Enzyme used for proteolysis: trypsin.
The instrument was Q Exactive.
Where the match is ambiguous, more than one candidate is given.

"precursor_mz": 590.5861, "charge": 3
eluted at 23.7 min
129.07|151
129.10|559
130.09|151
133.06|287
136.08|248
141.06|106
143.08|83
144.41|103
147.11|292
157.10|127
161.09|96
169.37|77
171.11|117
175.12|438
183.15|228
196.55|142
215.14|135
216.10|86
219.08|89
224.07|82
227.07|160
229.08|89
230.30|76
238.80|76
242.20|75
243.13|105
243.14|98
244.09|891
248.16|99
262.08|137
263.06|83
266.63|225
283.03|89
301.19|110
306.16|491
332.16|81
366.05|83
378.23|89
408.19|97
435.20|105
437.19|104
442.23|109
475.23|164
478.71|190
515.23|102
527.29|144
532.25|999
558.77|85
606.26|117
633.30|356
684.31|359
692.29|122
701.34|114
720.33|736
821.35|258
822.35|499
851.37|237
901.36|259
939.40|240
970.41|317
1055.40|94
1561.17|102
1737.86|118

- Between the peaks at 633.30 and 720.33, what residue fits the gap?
  The peaks are 87.03 apart, matching serine (S) with residue mass 87.03.

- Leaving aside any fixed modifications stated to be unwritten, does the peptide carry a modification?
  No, nothing to report.

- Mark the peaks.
    175.12 y1 +R
  306.16 y2 +M
  435.20 y3 +E
  532.25 y4 +P
  266.63 y4^2
  633.30 y5 +T
  720.33 y6 +S
  851.37 y7 +M
  243.14 b2 +KN
  515.23 y4-17
  901.36 b9-18

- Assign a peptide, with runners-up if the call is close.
  #1 KNDSDNSGTMSTPEMR	0.99

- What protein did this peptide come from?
  calpain-2 (LOC115583005, A0A671UTC0), residues 611 to 626; it is shared, with other genes numbering 2.